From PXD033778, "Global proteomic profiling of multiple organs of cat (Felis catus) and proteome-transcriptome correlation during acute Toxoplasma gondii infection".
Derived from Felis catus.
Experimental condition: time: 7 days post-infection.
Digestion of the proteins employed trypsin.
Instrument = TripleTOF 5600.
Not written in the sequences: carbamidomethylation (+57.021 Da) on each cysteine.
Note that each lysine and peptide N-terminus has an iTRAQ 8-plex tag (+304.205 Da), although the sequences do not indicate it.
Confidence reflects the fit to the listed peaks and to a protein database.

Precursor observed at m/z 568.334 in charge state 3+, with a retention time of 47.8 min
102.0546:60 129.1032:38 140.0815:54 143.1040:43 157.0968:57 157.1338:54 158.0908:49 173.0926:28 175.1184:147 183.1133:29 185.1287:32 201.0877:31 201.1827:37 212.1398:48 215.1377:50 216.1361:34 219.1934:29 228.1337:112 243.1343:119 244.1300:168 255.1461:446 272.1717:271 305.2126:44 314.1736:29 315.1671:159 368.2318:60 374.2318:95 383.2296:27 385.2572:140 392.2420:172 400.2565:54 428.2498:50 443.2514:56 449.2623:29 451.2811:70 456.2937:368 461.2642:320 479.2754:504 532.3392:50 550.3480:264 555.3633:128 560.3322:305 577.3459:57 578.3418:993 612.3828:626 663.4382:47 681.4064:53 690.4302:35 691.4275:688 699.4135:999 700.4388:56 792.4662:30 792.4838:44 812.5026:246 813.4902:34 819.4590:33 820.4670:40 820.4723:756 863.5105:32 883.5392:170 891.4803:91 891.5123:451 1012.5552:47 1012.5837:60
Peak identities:
y1	175.1184
y2	272.1717
y3	385.2572
y4	456.2937
y5	555.3633
y6	612.3828
y7	699.4135
y8	812.5026
y9	883.5392
y10	1012.5837
b1	392.2420
b2	479.2754
b3	578.3418
b4	691.4275
b5	820.4723
b6	891.5123
y1-NH3	158.0908
y2-NH3	255.1461
y3-NH3	368.2318
y7-H2O	681.4064
b2-H2O	461.2642
b3-H2O	560.3322
a2	451.2811
a3	550.3480
a4	663.4382
a6	863.5105
internal GV-CO	129.1032
internal GV	157.0968
internal AL-CO	157.1338
internal EA-CO	173.0926
internal AL	185.1287
internal EA	201.0877
internal LE-CO	215.1377
internal GVA	228.1337
internal LE	243.1343
internal SGV	244.1300
internal LEA	314.1736
internal SGVA	315.1671
E immonium	102.0546
whole tag	305.2126
Best candidate: SSVLEALSGVALPR - 99%
Modified residues: only the fixed ones
Calculated mass: 1701.9932 Da
Intensity explained: 89%
Bonds covered: 13 of 13
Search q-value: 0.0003
From protein: Interferon-induced GTP-binding protein Mx1 (MX1, A0ABI7XYM1)
Species: Felis catus
Neutral mass: 1701.980 Da
Residues the ladder does not order: none